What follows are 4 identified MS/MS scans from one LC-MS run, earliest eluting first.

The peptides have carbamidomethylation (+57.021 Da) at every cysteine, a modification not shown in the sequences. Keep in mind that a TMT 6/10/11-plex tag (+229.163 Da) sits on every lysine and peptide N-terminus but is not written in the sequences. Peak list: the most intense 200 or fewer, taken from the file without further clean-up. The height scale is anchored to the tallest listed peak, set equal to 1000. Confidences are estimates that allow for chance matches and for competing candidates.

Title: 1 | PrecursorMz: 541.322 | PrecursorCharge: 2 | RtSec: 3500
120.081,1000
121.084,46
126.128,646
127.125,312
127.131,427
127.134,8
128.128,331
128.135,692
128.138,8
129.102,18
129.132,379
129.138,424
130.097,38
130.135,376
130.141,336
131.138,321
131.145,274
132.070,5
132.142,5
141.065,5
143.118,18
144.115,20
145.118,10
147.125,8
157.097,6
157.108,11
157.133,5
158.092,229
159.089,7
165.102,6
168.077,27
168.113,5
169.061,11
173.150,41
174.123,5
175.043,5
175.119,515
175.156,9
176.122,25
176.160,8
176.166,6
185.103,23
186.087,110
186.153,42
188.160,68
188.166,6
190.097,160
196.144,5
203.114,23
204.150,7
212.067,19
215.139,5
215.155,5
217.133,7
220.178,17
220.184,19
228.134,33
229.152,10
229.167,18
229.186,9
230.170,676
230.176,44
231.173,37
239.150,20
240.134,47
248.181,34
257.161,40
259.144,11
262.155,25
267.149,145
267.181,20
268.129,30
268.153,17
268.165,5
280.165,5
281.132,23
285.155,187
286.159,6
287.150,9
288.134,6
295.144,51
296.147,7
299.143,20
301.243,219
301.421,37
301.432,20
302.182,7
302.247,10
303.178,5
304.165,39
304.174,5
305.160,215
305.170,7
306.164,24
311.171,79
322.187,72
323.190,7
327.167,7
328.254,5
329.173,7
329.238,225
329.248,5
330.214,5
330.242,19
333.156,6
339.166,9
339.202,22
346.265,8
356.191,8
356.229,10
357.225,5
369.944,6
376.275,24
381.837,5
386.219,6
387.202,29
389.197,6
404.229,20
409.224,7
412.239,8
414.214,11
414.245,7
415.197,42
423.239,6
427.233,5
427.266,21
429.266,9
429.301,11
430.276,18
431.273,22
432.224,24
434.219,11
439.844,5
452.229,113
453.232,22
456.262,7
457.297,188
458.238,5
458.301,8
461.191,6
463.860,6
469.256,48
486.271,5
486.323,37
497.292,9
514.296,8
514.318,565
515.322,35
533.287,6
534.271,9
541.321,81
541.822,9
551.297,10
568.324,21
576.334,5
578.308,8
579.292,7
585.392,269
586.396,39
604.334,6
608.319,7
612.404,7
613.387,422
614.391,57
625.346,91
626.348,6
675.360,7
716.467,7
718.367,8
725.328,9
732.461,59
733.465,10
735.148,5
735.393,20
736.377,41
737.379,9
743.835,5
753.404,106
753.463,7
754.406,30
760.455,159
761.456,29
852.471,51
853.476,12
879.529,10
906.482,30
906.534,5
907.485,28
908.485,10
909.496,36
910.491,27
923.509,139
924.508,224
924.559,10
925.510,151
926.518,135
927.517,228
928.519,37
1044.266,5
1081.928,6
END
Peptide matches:
1. VQGVFFR | confident
Elemental formula: C49[13C]4H81N12[15N]O11; Bonds covered: 6 of 6; Precursor neutral mass: 1080.629 Da; Order taken from the database: none
Fragment annotation:
F immonium: 120.081
reporter: 128.135
tag ion: 230.170
reporter: 126.128
b3: 514.318
y1: 175.119
reporter: 127.131
reporter: 129.138
b4: 613.387
reporter: 129.132
reporter: 130.135
reporter: 130.141
reporter: 128.128
reporter: 131.138
reporter: 127.125
reporter: 131.145
a4: 585.392
y1-NH3: 158.092
b1: 329.238
a1: 301.243
y2-NH3: 305.160
b2: 457.297
internal QGV: 285.155
b5: 760.455
internal FF-CO: 267.149
y3-NH3: 452.229
internal QG: 186.087
y6: 753.404
y5: 625.346
p++: 541.321
y2: 322.187
a5: 732.461
b4 isotope: 614.391
internal FF: 295.144
y3: 469.256
F immonium isotope: 121.084
y6-NH3: 736.377
a4 isotope: 586.396
internal GVF: 304.165
a3: 486.323
tag ion isotope: 231.173
b3 isotope: 515.322
y6 isotope: 754.406
b5 isotope: 761.456
y1 isotope: 176.122
y2-NH3 isotope: 306.164
internal QGVF: 432.224
y3-NH3 isotope: 453.232
y4: 568.324
b1 isotope: 330.242
internal GV-CO: 129.102
internal FF-CO isotope: 268.153
y1-H2O: 157.108
a2: 429.301
a5 isotope: 733.465
y4-NH3: 551.297
p++ isotope: 541.822
y6-NH3 isotope: 737.379
b3-NH3: 497.292
b2 isotope: 458.301
reporter: 127.134
reporter: 128.138
y5-NH3: 608.319
y2 isotope: 323.190
internal FF isotope: 296.147
internal GVF isotope: 305.170
y5 isotope: 626.348
internal QGV isotope: 286.159
internal GV: 157.097
reporter isotope: 132.142
y2-H2O: 304.174

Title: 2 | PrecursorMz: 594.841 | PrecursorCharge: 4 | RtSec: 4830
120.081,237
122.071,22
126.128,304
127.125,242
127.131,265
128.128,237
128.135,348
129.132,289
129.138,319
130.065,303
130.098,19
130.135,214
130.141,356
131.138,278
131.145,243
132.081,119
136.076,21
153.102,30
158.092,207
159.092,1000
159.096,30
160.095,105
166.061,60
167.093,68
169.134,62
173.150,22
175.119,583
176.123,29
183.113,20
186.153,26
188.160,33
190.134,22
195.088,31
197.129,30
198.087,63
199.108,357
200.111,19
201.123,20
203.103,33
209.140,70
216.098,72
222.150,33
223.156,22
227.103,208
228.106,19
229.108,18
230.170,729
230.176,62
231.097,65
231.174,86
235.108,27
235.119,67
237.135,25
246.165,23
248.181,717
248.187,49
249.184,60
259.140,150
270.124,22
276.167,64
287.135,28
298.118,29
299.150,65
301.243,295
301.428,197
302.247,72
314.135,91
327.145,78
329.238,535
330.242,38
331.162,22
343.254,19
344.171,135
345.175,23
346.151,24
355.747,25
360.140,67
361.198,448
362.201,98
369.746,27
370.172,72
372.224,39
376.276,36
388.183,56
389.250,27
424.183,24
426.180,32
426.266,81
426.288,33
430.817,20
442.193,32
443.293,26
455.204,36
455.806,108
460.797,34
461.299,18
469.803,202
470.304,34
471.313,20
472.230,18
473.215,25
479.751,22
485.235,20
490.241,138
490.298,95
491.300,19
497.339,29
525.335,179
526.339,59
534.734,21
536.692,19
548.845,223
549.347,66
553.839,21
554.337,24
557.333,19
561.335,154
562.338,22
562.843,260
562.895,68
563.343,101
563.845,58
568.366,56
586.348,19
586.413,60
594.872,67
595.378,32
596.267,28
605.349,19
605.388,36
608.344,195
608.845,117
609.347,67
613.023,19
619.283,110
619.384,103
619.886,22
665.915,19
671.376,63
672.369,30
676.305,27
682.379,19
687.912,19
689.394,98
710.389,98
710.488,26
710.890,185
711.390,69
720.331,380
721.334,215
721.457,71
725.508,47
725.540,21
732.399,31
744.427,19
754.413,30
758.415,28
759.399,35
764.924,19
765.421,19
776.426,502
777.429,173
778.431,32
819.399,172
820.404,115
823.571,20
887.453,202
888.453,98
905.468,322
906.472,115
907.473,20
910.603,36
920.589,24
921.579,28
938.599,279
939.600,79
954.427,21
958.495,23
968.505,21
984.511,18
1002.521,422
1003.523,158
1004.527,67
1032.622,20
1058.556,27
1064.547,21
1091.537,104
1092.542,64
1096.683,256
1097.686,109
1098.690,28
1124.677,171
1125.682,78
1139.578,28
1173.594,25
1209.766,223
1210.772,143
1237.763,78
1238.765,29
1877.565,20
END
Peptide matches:
1. GRVPVLSWIHPESQATITR | confident
Elemental formula: C104[13C]4H175N30[15N]O29; Bonds covered: 15 of 18; Precursor neutral mass: 2375.335 Da; Order taken from the database: G1-R2, V3-V5
Fragment annotation:
W immonium: 159.092
tag ion: 230.170
y1: 175.119
y7: 776.426
y9: 1002.521
internal PE-CO: 199.108
reporter: 130.141
reporter: 128.135
y8: 905.468
reporter: 129.138
reporter: 126.128
reporter: 129.132
b7: 938.599
reporter: 131.138
reporter: 127.131
b8++: 562.843
a8: 1096.683
reporter: 131.145
reporter: 127.125
reporter: 128.128
a9: 1209.766
reporter: 130.135
internal PE: 227.103
y1-NH3: 158.092
y8-H2O: 887.453
b7++: 469.803
b3-NH3: 525.335
y7 isotope: 777.429
b8: 1124.677
y9 isotope: 1003.523
y5: 561.335
y2-NH3: 259.140
a9 isotope: 1210.772
y8 isotope: 906.472
a8 isotope: 1097.686
W immonium isotope: 160.095
b9++: 619.384
b8++ isotope: 563.343
y6: 689.394
y8-H2O isotope: 888.453
y4: 490.298
internal PES: 314.135
tag ion isotope: 231.174
b2-NH3: 426.266
b7 isotope: 939.600
b8 isotope: 1125.682
b9: 1237.763
internal SQ: 216.098
b5-NH3: 721.457
y9 2nd isotope: 1004.527
internal HP: 235.119
y2: 276.167
internal SQ-H2O: 198.087
internal VP-CO: 169.134
b3-NH3 isotope: 526.339
b8++ 2nd isotope: 563.845
internal SQAT: 388.183
y3-NH3: 372.224
a7: 910.603
y7-NH3: 759.399
b7-H2O++: 460.797
b7++ isotope: 470.304
b6++: 426.288
b2++: 222.150
internal PESQ: 442.193
y7 2nd isotope: 778.431
y6-NH3: 672.369
internal VP: 197.129
y1-NH3 isotope: 159.096
y1 isotope: 176.123
b9 isotope: 1238.765
b7-NH3: 921.579
internal SQA: 287.135
a8 2nd isotope: 1098.690
y7-H2O: 758.415
y10: 1139.578
b5++: 369.746
y3: 389.250
b2: 443.293
b7-H2O: 920.589
b8-H2O++ isotope: 554.337
y5 isotope: 562.338
b9++ isotope: 619.886
b8-H2O++: 553.839
internal LS-H2O: 183.113
internal LS: 201.123
y8 2nd isotope: 907.473
b10++: 687.912
y4 isotope: 491.300
internal PE-CO isotope: 200.111
internal PE isotope: 228.106
y9-H2O: 984.511
b7-H2O++ isotope: 461.299

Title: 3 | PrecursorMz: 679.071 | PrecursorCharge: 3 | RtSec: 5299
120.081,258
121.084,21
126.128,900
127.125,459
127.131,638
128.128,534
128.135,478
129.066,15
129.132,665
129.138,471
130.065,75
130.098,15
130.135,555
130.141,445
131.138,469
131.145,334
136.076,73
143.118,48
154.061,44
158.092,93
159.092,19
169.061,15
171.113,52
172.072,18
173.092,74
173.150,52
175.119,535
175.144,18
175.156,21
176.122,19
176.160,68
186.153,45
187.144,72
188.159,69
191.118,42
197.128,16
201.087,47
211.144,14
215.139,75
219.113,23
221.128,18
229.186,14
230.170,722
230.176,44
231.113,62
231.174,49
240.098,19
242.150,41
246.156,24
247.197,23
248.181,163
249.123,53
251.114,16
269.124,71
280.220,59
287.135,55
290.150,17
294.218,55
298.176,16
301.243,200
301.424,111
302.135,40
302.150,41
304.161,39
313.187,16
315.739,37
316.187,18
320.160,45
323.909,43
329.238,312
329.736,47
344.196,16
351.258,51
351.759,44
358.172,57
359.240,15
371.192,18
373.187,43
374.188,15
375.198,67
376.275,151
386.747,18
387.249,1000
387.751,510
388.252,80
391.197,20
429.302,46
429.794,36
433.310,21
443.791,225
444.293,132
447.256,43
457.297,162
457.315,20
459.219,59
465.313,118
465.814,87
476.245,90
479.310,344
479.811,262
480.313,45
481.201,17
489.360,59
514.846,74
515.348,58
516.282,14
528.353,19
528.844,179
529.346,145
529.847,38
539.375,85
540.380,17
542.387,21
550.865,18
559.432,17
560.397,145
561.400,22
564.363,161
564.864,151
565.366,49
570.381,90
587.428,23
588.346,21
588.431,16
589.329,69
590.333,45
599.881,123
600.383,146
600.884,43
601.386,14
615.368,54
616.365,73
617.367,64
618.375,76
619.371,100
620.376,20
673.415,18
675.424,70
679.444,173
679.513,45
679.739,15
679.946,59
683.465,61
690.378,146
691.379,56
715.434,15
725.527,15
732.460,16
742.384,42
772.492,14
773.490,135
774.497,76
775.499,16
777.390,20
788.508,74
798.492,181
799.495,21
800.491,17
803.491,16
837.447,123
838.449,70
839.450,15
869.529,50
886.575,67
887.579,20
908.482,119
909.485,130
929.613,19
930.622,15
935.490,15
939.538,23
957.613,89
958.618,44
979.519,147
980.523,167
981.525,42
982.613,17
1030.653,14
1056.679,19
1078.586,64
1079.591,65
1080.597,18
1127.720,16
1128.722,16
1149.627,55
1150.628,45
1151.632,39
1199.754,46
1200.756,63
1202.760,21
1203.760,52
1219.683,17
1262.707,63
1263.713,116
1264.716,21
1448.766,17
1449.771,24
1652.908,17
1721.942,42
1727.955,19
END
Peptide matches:
1. KADLAVAAFTITAER | confident
Elemental formula: C86[13C]8H157N21[15N]2O26; Bonds covered: 13 of 14; Precursor neutral mass: 2034.191 Da; Order taken from the database: A2-D3
Fragment annotation:
b3++: 387.249
reporter: 126.128
tag ion: 230.170
reporter: 129.132
reporter: 127.131
reporter: 130.135
y1: 175.119
reporter: 128.128
b3++ isotope: 387.751
reporter: 128.135
reporter: 129.138
reporter: 131.138
reporter: 127.125
reporter: 130.141
b5++: 479.310
reporter: 131.145
b5++ isotope: 479.811
F immonium: 120.081
b4++: 443.791
b6++: 528.844
y9 isotope: 980.523
b7++: 564.363
b7++ isotope: 564.864
y9: 979.519
b8++ isotope: 600.383
y6: 690.378
b6++ isotope: 529.346
b3: 773.490
b4++ isotope: 444.293
y8 isotope: 909.485
b8++: 599.881
y7: 837.447
y8: 908.482
y1-NH3: 158.092
y4: 476.245
b5: 957.613
b3++ 2nd isotope: 388.252
b3 isotope: 774.497
internal TI: 215.139
internal TA: 173.092
internal TI-CO: 187.144
y7 isotope: 838.449
y5: 589.329
y3: 375.198
b4: 886.575
y10 isotope: 1079.591
y10: 1078.586
y12: 1262.707
internal FT-H2O: 231.113
y4-NH3: 459.219
y3-NH3: 358.172
y6 isotope: 691.379
y11: 1149.627
b1++: 294.218
y2-NH3: 287.135
internal FT: 249.123
internal AV: 171.113
b7++ 2nd isotope: 565.366
tag ion isotope: 231.174
internal AV-CO: 143.118
internal AE: 201.087
y11 isotope: 1150.628
internal AFT: 320.160
y5 isotope: 590.333
b5++ 2nd isotope: 480.313
b5 isotope: 958.618
b8++ 2nd isotope: 600.884
y9 2nd isotope: 981.525
internal AF-CO: 191.118
internal AVA: 242.150
internal AFT-H2O: 302.150
internal TAE: 302.135
y11 2nd isotope: 1151.632
y2: 304.161
b6++ 2nd isotope: 529.847
y14 isotope: 1449.771
b1: 587.428
internal AF: 219.113
F immonium isotope: 121.084
internal AAFT: 391.197
b4 isotope: 887.579
y1 isotope: 176.122
b6: 1056.679
a5: 929.613
internal FT-CO: 221.128
y10 2nd isotope: 1080.597
internal TIT: 316.187
internal ADLA: 371.192
b9++: 673.415
a1: 559.432
internal AAF: 290.150
y14: 1448.766
internal AVAA: 313.187
b7: 1127.720
internal TIT-H2O: 298.176
b1 isotope: 588.431
internal TI-H2O: 197.128
b3 2nd isotope: 775.499
b7 isotope: 1128.722
y7 2nd isotope: 839.450
a5 isotope: 930.622
b8++ 3rd isotope: 601.386

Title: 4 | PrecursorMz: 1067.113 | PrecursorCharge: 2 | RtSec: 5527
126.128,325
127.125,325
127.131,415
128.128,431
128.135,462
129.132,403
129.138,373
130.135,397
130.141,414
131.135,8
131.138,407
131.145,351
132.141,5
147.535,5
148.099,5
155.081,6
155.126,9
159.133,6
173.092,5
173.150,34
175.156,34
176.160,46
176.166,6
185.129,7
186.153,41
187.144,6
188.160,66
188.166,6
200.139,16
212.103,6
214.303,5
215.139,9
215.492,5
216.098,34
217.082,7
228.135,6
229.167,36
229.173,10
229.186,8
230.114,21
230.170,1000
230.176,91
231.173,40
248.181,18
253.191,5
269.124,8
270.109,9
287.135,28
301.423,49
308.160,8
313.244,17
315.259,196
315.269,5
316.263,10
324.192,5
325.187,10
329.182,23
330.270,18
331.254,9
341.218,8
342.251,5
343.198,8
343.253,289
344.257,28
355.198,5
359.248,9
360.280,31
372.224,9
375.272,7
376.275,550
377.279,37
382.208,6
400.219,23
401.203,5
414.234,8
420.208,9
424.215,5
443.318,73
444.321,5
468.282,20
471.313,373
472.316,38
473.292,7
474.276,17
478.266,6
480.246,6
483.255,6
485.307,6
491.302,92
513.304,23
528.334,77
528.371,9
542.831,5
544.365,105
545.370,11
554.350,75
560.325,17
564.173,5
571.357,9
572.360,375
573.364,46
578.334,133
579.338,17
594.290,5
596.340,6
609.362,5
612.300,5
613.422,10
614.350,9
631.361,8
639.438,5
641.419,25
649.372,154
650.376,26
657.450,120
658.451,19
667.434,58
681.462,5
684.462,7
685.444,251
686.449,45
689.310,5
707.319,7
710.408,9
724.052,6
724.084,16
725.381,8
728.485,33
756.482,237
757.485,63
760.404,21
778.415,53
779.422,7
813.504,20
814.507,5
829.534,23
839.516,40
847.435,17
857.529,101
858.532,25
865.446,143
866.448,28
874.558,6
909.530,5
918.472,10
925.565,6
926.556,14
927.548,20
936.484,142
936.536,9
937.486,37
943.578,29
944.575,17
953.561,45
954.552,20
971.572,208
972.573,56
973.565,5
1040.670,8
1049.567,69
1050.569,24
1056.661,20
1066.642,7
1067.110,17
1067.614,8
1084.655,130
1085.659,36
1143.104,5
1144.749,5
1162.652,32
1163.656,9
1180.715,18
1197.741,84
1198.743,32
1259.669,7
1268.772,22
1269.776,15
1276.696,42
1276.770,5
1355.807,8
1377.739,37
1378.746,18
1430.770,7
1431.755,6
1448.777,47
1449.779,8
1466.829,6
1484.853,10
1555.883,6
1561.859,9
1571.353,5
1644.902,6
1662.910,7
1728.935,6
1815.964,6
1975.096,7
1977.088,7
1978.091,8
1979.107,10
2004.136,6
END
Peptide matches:
1. LQTLATNLLASEASDK | confident
Elemental formula: C87[13C]8H163N21[15N]2O31; Bonds covered: 15 of 15; Precursor neutral mass: 2132.211 Da; Order taken from the database: none
Fragment annotation:
tag ion: 230.170
y1: 376.275
reporter: 128.135
reporter: 128.128
reporter: 127.131
reporter: 130.141
reporter: 131.138
reporter: 129.132
reporter: 130.135
b3: 572.360
b2: 471.313
reporter: 129.138
reporter: 131.145
reporter: 127.125
reporter: 126.128
b1: 343.253
b4: 685.444
b5: 756.482
b7: 971.572
a1: 315.259
y4: 649.372
y6: 865.446
y7: 936.484
y3: 578.334
b8: 1084.655
a4: 657.450
a3: 544.365
b6: 857.529
y2: 491.302
b9: 1197.741
b3-H2O: 554.350
a2: 443.318
y8: 1049.567
b5 isotope: 757.485
b4-H2O: 667.434
b7 isotope: 972.573
y5: 778.415
y12: 1448.777
b3 isotope: 573.364
b7-H2O: 953.561
b4 isotope: 686.449
y10: 1276.696
b6-H2O: 839.516
tag ion isotope: 231.173
b2 isotope: 472.316
y7 isotope: 937.486
y1 isotope: 377.279
y11: 1377.739
b8 isotope: 1085.659
internal TN: 216.098
a5: 728.485
b9 isotope: 1198.743
y9: 1162.652
a7: 943.578
internal ATN: 287.135
b1 isotope: 344.257
y6 isotope: 866.448
y4 isotope: 650.376
b6 isotope: 858.532
y8 isotope: 1050.569
internal TNL: 329.182
internal LATN: 400.219
a6: 829.534
b10: 1268.772
internal QT: 230.114
y5-H2O: 760.404
a8: 1056.661
b7-NH3: 954.552
a4 isotope: 658.451
b9-NH3: 1180.715
y11 isotope: 1378.746
y2-NH3: 474.276
y3 isotope: 579.338
y3-H2O: 560.325
y6-H2O: 847.435
p++: 1067.110
a7 isotope: 944.575
internal NL-CO: 200.139
b10 isotope: 1269.776
a3 isotope: 545.370
b12: 1484.853
a1 isotope: 316.263
y7-H2O: 918.472
internal QTL-H2O: 325.187
y13: 1561.859
y1-NH3: 359.248
y9 isotope: 1163.656
internal TL: 215.139
internal QTLA: 414.234
internal ATN-H2O: 269.124
p++ isotope: 1067.614
internal NLL: 341.218
reporter: 131.135
b11: 1355.807
y4-H2O: 631.361
internal QTL: 343.198
y12 isotope: 1449.779
y14: 1662.910
internal LA: 185.129
y10-NH3: 1259.669
y5 isotope: 779.422
y2-H2O: 473.292
y12-H2O: 1430.770
internal SE: 217.082
y14-H2O: 1644.902
b13: 1555.883
b12-H2O: 1466.829
y12-NH3: 1431.755
internal NL: 228.135
internal QT-H2O: 212.103
internal AT-H2O: 155.081
internal TL-CO: 187.144
a2 isotope: 444.321
internal LASE: 401.203
reporter isotope: 132.141
internal AT: 173.092

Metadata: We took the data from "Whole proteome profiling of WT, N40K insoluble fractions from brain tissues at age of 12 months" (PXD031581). Taxon: Mus musculus. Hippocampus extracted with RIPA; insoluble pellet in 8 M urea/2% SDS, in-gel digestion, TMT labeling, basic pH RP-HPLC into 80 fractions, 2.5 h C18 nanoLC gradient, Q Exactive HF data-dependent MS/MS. Sample conditions: run type: fraction series; material: hippocampus; time: 12 months of age; extract: RIPA-insoluble fraction (8 M urea, 2% SDS); tmt mix: wild type and N40K transgenic; fraction: 28. Proteins were cut into peptides with trypsin. Spectra were acquired by HCD fragmentation; the instrument was Q Exactive HF.